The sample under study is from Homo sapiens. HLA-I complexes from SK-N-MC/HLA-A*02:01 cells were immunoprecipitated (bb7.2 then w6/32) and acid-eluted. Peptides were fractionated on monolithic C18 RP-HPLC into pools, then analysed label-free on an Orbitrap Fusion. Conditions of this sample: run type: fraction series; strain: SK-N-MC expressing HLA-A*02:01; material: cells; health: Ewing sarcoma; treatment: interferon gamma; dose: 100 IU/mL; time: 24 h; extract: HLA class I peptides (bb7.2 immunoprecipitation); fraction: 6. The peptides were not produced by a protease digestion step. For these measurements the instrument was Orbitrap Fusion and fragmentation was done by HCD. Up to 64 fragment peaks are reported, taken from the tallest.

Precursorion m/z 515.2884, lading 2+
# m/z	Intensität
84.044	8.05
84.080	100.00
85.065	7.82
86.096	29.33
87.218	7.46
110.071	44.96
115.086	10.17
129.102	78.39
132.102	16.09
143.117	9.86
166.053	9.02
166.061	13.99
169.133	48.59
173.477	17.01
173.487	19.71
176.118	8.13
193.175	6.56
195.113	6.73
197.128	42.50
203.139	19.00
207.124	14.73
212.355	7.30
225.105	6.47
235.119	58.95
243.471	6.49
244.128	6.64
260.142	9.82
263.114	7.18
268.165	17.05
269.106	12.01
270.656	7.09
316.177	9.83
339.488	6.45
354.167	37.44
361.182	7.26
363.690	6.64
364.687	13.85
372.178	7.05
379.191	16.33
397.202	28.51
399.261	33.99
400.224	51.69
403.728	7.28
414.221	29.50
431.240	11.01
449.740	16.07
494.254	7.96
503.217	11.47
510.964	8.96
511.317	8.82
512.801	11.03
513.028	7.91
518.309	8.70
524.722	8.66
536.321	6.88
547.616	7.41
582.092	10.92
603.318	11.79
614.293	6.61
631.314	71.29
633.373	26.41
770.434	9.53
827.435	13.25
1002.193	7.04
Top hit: KMHPHPVAL (0.99)
PTMs: none | Molecular formula: C47H76N14O10S | Calculated monoisotopic mass: 1028.5590 Da | Backbone bonds with an ion: 7 of 8 | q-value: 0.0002 | Protein: WD repeat-containing protein 90 (WDR90, Q96KV7) | Location: 1520-1528 | Protein's organism: Homo sapiens | Stretches of unproven order: K1-M2
Peak annotations:
imm(K-NH3)	84.080
imm(L/I)	86.096
imm(H)	110.071
y1	132.102
y2	203.139
b2	260.142
internal PVA	268.165
b6++	364.687
internal HPH	372.178
b3-H2O	379.191
b3	397.202
y4	399.261
b7++	414.221
internal PHPV	431.240
b8++	449.740
b4	494.254
internal MHPH	503.217
y5	536.321
a5	603.318
b5-NH3	614.293
b5	631.314
y6	633.373
y7	770.434
b7	827.435